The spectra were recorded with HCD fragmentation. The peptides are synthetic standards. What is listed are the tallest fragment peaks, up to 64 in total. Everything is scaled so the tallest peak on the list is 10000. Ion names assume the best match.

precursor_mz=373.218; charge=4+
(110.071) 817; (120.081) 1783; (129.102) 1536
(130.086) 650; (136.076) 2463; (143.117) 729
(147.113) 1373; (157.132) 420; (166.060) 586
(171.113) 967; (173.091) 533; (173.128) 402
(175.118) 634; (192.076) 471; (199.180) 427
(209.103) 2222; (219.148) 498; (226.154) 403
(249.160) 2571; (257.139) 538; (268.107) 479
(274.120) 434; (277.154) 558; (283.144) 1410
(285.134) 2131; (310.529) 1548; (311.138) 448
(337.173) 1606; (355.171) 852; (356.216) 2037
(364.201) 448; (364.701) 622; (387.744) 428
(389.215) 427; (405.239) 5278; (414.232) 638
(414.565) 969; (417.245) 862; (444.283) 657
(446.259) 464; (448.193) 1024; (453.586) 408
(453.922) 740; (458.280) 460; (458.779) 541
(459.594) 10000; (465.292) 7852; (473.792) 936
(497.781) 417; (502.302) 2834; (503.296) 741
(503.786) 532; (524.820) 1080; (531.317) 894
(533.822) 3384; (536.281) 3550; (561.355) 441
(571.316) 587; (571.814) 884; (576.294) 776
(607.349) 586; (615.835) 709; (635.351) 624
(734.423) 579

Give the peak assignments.
110.071  immonium H
120.081  immonium F
129.102  y1-H2O
130.086  y1-NH3
136.076  immonium Y
147.113  y1
249.160  a2
257.139  int(FH-CO)
277.154  b2
283.144  int(YF-CO)
285.134  int(FH)
310.529  y8^3
311.138  int(YF)
356.216  y9^3
405.239  y10^3
459.594  y11^3
465.292  y8^2
524.820  y9-H2O^2
533.822  y9^2
615.835  b10^2

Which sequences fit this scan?
LYFHPTTTRLIK, confident

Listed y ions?
y1, y8, y9, y10 and y11.

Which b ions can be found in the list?
b2 and b10.

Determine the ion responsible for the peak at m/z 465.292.
The peak at m/z 465.292 belongs to y8^2, i.e. the last 8 residues (PTTTRLIK), charge 2+.